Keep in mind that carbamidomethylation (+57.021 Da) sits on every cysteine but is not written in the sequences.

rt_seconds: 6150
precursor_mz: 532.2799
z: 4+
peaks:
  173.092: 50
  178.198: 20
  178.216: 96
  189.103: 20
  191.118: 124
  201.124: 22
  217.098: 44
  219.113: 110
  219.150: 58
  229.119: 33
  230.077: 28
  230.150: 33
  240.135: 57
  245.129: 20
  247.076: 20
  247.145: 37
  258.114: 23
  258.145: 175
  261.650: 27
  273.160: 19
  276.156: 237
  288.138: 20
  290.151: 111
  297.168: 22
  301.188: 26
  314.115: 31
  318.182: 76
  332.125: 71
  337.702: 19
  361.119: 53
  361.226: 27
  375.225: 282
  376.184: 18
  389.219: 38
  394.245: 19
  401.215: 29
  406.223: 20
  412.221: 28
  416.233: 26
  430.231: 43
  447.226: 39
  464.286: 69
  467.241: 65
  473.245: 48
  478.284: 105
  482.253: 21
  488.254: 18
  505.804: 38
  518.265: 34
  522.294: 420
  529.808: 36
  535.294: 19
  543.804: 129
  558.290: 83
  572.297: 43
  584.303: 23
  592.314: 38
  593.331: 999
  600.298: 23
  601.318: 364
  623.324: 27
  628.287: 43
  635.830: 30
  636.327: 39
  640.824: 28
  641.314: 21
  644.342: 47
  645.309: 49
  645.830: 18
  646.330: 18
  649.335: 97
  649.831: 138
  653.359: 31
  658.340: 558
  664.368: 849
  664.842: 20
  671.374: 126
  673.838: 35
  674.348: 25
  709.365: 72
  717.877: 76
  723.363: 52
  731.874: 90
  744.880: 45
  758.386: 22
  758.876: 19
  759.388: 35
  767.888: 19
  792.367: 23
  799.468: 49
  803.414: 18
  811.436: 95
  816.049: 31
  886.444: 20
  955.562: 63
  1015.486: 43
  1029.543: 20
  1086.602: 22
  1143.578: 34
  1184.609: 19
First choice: ATKEQLKGVMDNFAAFVEK
Confidence: 0.99
Precursor mass error: +1.3 ppm
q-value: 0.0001
Order not shown by the fragments: A1-T2, G8-V9, E18-K19
Explained peaks: b2 173.092 | int. FA-CO 191.118 | int. VE-CO 201.124 | int. FA 219.113 | int. FV-CO 219.150 | int. VE 229.119 | int. DN 230.077 | int. TK 230.150 | int. MD 247.076 | int. FV 247.145 | y2-H2O 258.145 | y4++ 261.650 | y2 276.156 | int. GVM 288.138 | int. FAA 290.151 | y5++ 297.168 | b3 301.188 | int. AFV 318.182 | int. MDN 361.119 | y3 375.225 | int. AAFV 389.219 | b11+++ 401.215 | y7++ 406.223 | b4-H2O 412.221 | int. KGVM 416.233 | b4 430.231 | int. AFVE 447.226 | b9++ 478.284 | b13+++ 488.254 | y4 522.294 | b10-NH3++ 535.294 | b10++ 543.804 | b5 558.290 | b11-H2O++ 592.314 | y5 593.331 | b11++ 601.318 | b12-H2O++ 649.335 | b12-NH3++ 649.831 | b6-H2O 653.359 | b12++ 658.340 | y6 664.368 | b6 671.374 | b13-NH3++ 723.363 | b13++ 731.874 | b14-H2O++ 758.386 | b14-NH3++ 758.876 | b7 799.468 | y7 811.436 | b9 955.562 | b10 1086.602 | b11-NH3 1184.609

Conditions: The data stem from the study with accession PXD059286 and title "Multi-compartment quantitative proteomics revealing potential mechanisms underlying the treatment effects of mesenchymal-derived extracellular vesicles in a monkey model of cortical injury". Taxon: Macaca mulatta. The sample: material: depleted plasma; health: cortical injury of primary motor cortex; time: 14 days after injury (before second infusion). Digestion was done with trypsin. Instrument = Orbitrap Fusion Lumos; fragmentation = HCD.